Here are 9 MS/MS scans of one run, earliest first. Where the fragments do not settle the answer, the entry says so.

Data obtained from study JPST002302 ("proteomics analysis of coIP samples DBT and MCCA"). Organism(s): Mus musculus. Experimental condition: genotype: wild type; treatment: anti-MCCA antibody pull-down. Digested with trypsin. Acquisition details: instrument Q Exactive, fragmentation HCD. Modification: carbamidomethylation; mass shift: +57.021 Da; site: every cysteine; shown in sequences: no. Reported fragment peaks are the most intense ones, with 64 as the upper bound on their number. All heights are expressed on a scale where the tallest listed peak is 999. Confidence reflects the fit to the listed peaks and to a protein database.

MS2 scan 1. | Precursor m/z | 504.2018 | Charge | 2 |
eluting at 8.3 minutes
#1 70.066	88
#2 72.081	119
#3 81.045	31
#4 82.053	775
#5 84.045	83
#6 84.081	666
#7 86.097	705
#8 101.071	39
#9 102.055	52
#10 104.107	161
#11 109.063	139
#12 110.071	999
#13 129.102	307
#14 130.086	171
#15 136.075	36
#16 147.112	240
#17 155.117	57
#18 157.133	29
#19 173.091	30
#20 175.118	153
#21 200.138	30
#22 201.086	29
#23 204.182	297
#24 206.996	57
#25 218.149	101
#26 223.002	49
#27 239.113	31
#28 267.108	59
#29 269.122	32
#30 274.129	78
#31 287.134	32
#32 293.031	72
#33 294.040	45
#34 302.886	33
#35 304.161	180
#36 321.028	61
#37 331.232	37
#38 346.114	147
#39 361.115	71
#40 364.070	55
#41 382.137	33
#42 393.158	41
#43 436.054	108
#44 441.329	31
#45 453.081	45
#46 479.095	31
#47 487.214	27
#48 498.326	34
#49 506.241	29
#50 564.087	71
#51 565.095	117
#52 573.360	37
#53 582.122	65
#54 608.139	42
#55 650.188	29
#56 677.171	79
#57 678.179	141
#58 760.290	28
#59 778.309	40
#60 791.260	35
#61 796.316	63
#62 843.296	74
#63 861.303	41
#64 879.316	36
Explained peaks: 84.045 [imm E-18], 84.081 [imm K-17], 86.097 [imm L/I], 102.055 [imm E], 110.071 [imm H], 129.102 [y1-18], 130.086 [y1-17], 147.112 [y1], 200.138 [y2-18], 218.149 [y2], 239.113 [a2], 267.108 [b2], 331.232 [y3], 564.087 [b4], 573.360 [y5], 677.171 [b5]
Sequences that fit:
1. HEDELLAK with an iron(III) ion in place of three protons (+52.911 Da); the site is not settled (favoured, 75%)

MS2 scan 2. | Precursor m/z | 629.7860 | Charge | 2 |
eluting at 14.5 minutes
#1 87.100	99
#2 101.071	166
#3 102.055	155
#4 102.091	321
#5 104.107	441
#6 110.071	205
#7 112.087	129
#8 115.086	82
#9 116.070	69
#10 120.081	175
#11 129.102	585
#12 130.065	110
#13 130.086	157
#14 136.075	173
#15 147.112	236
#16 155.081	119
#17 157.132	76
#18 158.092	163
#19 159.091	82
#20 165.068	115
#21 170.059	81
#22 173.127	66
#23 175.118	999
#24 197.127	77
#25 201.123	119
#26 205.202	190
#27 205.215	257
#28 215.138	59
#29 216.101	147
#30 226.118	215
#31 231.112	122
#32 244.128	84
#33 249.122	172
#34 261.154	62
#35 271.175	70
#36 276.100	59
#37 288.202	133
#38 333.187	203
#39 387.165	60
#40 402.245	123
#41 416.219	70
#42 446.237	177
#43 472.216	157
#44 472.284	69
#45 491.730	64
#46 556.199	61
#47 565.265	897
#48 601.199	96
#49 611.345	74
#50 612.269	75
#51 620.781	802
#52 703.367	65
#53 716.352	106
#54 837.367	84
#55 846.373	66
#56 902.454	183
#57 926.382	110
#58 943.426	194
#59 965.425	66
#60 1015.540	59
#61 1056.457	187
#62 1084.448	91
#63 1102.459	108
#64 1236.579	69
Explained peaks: none
Sequences that fit: unidentified

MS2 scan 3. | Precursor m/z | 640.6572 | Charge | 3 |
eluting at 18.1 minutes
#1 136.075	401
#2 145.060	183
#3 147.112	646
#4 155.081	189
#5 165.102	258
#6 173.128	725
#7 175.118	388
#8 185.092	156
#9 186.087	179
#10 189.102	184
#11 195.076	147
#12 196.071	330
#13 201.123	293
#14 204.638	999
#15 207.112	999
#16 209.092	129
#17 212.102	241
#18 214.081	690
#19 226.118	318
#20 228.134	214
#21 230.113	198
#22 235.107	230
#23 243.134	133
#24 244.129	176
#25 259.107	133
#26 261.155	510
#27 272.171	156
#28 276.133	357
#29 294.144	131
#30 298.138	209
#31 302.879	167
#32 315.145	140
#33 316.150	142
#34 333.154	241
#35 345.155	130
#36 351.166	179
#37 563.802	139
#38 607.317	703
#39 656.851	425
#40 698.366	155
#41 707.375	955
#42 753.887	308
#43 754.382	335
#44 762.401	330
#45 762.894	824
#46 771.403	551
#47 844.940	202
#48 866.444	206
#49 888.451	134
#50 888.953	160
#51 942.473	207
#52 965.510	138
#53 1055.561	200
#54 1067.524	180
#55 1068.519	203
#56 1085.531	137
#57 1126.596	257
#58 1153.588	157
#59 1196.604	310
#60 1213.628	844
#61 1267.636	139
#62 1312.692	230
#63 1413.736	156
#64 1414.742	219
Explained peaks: 145.060 [b2], 147.112 [y1], 173.128 [TV-28 internal], 201.123 [TV internal], 207.112 [SF-28 internal], 212.102 [QT-18 internal], 214.081 [b3-18], 228.134 [NL internal], 230.113 [QT internal], 235.107 [SF internal], 244.129 [y2-17], 261.155 [y2], 276.133 [FQ internal], 563.802 [y9^2+], 607.317 [y10^2+], 656.851 [y11^2+], 698.366 [y12-18^2+], 707.375 [y12^2+], 762.401 [y13-18^2+], 762.894 [y13-17^2+], 771.403 [y13^2+], 844.940 [y14^2+], 888.451 [y15^2+], 888.953 [y15^2+ M+1], 942.473 [y7], 1055.561 [y8], 1126.596 [y9], 1196.604 [y10-17], 1213.628 [y10], 1312.692 [y11], 1413.736 [y12], 1414.742 [y12 M+1]
Sequences that fit:
1. GSSFQTVSALFRENLNK with a sodium ion in place of a proton (+21.982 Da) (unlocalised) (probable, 90%)

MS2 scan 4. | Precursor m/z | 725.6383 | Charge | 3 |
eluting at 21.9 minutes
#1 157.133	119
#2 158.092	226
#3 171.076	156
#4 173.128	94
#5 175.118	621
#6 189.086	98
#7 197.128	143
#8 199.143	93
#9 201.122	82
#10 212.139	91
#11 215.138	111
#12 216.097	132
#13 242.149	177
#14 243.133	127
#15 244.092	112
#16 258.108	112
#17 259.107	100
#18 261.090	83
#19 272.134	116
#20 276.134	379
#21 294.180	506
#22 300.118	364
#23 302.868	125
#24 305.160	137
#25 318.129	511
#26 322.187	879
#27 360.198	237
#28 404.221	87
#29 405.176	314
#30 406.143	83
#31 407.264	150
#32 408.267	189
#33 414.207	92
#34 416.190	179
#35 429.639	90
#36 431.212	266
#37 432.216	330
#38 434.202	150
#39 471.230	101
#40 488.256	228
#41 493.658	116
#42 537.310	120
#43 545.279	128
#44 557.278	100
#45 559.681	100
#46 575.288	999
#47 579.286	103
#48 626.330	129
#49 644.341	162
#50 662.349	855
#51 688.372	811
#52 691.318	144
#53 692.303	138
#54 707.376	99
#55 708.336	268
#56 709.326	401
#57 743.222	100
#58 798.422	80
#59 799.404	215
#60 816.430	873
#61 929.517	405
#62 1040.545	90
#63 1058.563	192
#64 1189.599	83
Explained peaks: 158.092 [y1-17], 173.128 [LS-28 internal], 175.118 [y1], 201.122 [LS internal], 212.139 [b2-64], 215.138 [EI-28 internal], 216.097 [SQ internal], 242.149 [IQ internal], 243.133 [EI internal], 244.092 [NE internal], 259.107 [b2-17], 261.090 [EM internal], 272.134 [y2-17], 276.134 [b2], 360.198 [y3], 405.176 [b3], 471.230 [y4-17], 488.256 [y4], 493.658 [b8^2+], 557.278 [y5-18], 575.288 [y5], 688.372 [y6], 708.336 [y12-17^2+], 743.222 [b6], 798.422 [y7-18], 799.404 [y7-17], 816.430 [y7], 929.517 [y8], 1040.545 [y9-18], 1058.563 [y9], 1189.599 [y10]
Sequences that fit:
1. KM(+15.99)EGDLNEMEIQLSQANR with an iron(III) ion in place of three protons (+52.911 Da); the site is not settled (probable, 90%)

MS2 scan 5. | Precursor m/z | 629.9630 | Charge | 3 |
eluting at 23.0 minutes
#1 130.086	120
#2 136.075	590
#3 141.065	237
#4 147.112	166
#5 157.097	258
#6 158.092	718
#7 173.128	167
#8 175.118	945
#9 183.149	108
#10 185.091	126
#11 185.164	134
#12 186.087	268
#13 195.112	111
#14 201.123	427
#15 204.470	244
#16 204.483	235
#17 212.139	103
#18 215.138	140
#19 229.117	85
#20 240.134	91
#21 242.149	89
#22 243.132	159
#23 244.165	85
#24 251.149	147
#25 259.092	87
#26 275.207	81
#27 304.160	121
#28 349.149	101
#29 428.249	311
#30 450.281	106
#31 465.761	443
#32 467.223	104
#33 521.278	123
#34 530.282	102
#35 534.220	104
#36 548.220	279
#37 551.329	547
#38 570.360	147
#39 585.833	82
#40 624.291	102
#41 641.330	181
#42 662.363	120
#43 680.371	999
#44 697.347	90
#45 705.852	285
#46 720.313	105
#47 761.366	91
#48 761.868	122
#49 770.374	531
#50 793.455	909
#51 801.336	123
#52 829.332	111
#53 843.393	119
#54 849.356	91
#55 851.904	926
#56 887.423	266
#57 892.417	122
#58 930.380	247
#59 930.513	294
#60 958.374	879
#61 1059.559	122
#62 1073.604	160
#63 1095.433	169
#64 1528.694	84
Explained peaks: 136.075 [imm Y], 158.092 [a2], 173.128 [SL-28 internal], 175.118 [y1], 186.087 [b2], 201.123 [SL internal], 215.138 [LE-28 internal], 243.132 [LE internal], 251.149 [HL internal], 349.149 [b3], 450.281 [y3], 465.761 [y7^2+], 467.223 [SLEH internal], 521.278 [y8-18^2+], 530.282 [y8^2+], 548.220 [b9^2+], 551.329 [y4], 624.291 [p-17^3+], 662.363 [y5-18], 680.371 [y5], 705.852 [y11^2+], 761.366 [y12-18^2+], 761.868 [y12-18^2+ M+1], 770.374 [y12^2+], 793.455 [y6], 801.336 [a7], 829.332 [b7], 843.393 [y13-17^2+], 851.904 [y13^2+], 887.423 [y14^2+], 930.380 [a8], 930.513 [y7], 958.374 [b8], 1059.559 [y8], 1095.433 [b9]
Sequences that fit:
1. NAYEESLEHLETFKR with a sodium ion in place of a proton (+21.982 Da); the site is not settled (probable, 90%)

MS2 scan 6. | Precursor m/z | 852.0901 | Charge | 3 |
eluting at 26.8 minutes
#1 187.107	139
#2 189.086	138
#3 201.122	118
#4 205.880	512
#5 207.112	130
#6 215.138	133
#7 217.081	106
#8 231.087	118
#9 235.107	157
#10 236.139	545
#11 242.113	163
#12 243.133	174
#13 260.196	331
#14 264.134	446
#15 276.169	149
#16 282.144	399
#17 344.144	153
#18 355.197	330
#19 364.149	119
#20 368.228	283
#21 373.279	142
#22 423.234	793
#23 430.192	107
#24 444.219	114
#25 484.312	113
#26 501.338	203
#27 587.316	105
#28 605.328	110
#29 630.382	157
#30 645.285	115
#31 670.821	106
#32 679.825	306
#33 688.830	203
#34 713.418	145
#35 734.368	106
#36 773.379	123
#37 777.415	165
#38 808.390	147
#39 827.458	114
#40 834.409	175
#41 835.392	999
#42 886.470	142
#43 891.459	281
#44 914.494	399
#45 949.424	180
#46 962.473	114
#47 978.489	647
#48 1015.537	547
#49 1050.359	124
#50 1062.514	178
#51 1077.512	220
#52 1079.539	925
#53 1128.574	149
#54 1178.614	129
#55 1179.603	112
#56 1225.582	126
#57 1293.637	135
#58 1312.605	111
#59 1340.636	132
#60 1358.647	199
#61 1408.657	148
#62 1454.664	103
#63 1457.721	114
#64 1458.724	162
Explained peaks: 260.196 [y2], 282.144 [b2-18], 344.144 [LDD internal], 364.149 [SEF internal], 373.279 [y3], 484.312 [y4-17], 501.338 [y4], 630.382 [y5], 645.285 [b5-18], 679.825 [b11-18^2+], 688.830 [b11^2+], 713.418 [y6-64], 773.379 [b6-18], 777.415 [y6], 827.458 [y7-64], 886.470 [b7-18], 891.459 [y7], 914.494 [y8-64], 978.489 [y8], 1015.537 [y9-64], 1062.514 [y9-17], 1079.539 [y9], 1178.614 [y10], 1293.637 [y11], 1358.647 [b11-18], 1408.657 [y12], 1457.721 [b12-18], 1458.724 [b12-18 M+1]
Sequences that fit:
1. EK(+42.01)SEFKLELDDVTSNM(+15.99)EQIIK (uncertain, 55%)
2. (+42.01)-EKSEFKLELDDVTSNM(+15.99)EQIIK (outside chance, 30%)

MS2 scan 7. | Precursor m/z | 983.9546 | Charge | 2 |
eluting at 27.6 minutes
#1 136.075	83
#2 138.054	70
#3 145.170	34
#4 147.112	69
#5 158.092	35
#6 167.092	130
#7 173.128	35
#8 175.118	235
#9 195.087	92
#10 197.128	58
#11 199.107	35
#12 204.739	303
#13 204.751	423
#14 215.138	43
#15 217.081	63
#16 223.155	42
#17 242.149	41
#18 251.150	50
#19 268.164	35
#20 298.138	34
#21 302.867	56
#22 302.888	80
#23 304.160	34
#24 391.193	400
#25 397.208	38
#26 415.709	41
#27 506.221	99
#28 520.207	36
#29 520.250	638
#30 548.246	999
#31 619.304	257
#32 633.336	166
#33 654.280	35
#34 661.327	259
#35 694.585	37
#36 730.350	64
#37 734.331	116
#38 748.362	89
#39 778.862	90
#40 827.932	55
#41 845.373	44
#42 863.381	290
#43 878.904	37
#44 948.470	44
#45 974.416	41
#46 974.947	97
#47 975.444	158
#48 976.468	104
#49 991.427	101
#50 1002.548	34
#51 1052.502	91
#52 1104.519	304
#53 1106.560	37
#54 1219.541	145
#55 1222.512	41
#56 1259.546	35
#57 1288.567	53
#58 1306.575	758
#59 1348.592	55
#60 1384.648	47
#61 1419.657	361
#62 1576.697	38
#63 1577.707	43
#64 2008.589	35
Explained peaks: 158.092 [y1-17], 167.092 [GH-28 internal], 175.118 [y1], 195.087 [GH internal], 215.138 [a2], 217.081 [SE internal], 223.155 [HI-28 internal], 242.149 [LQ internal], 251.150 [HI internal], 304.160 [y2], 391.193 [y3], 506.221 [y4], 520.250 [a5], 548.246 [b5], 619.304 [y5], 633.336 [a6], 661.327 [b6], 730.350 [b7-18], 734.331 [y6], 748.362 [b7], 778.862 [y13^2+], 845.373 [b8-18], 863.381 [b8], 948.470 [a9], 974.416 [y8-17], 974.947 [p-18^2+], 975.444 [p-17^2+], 976.468 [b9], 991.427 [y8], 1104.519 [b10], 1219.541 [y10], 1288.567 [y11-18], 1306.575 [y11], 1348.592 [b12], 1419.657 [y12], 1576.697 [b14], 1577.707 [b14 M+1]
Sequences that fit:
1. ELE(-18.01)GHISDLQEDLDSER (uncertain, 45%)
2. E(-18.01)LEGHISDLQEDLDSER (uncertain, 45%)
Organism: Mus musculus

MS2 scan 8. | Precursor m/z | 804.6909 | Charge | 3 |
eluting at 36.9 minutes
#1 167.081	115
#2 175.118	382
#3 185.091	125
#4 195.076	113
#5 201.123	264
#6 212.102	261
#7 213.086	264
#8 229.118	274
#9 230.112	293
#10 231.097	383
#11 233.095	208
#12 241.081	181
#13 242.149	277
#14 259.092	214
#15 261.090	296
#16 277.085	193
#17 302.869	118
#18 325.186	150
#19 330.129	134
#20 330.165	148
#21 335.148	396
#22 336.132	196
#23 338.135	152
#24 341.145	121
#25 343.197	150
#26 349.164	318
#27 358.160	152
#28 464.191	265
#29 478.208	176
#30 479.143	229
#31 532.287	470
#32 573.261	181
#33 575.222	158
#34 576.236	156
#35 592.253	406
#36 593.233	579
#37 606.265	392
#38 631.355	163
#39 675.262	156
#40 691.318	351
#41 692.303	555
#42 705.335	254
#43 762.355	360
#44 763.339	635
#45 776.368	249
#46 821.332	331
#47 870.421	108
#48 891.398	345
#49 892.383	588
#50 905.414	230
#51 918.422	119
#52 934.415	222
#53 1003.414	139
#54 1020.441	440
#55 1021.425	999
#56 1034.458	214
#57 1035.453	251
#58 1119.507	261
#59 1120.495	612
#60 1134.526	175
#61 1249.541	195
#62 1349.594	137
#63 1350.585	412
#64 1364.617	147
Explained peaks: 175.118 [y1], 201.123 [DL-28 internal], 212.102 [TQ-18 internal], 213.086 [b2-64], 229.118 [DL internal], 230.112 [TQ internal], 231.097 [TE internal], 241.081 [EE-18 internal], 242.149 [QL internal], 259.092 [EE internal], 277.085 [b2], 325.186 [LTQ-18 internal], 330.129 [EEA internal], 330.165 [DLT internal], 335.148 [y2], 343.197 [LTQ internal], 358.160 [EVE internal], 464.191 [y3], 479.143 [b4], 575.222 [y4-18], 593.233 [y4], 675.262 [b6-18], 692.303 [y5], 763.339 [y6], 821.332 [b7], 870.421 [b8-64], 892.383 [y7], 934.415 [b8], 1003.414 [y8-18], 1021.425 [y8], 1120.495 [y9], 1249.541 [y10], 1350.585 [y11]
Sequences that fit:
1. M(+15.99)ESDLTQLQTEVEEAVQ(+0.98)ECR (probable, 90%)
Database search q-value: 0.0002; Organism: Mus musculus

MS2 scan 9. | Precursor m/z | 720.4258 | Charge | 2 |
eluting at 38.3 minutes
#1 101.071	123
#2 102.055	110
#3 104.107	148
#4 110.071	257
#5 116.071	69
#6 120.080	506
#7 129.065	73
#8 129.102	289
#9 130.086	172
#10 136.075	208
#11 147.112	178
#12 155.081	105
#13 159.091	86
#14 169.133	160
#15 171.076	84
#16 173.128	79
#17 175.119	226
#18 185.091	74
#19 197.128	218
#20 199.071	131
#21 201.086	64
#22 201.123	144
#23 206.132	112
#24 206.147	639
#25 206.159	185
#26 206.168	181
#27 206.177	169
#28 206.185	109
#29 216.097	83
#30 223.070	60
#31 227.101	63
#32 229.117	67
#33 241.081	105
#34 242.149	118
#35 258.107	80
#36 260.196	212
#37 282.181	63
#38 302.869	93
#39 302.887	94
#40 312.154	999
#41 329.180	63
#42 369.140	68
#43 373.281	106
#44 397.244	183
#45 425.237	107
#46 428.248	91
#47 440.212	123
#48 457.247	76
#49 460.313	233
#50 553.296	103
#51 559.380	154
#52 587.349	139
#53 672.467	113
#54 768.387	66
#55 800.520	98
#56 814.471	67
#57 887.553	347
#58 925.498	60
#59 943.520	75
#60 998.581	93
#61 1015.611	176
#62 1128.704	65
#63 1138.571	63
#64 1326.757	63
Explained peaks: 101.071 [imm Q], 129.102 [y1-18], 130.086 [y1-17], 147.112 [y1], 169.133 [a2], 197.128 [b2], 260.196 [y2], 312.154 [b3], 329.180 [LQS internal], 373.281 [y3], 397.244 [a4], 425.237 [b4], 428.248 [SQIV internal], 460.313 [y4], 553.296 [b5], 559.380 [y5], 672.467 [y6], 768.387 [b7], 800.520 [y7], 887.553 [y8], 998.581 [y9-17], 1015.611 [y9], 1128.704 [y10]
Sequences that fit:
1. (+26.02)-IGDLQSQIVSLLK (favoured, 80%)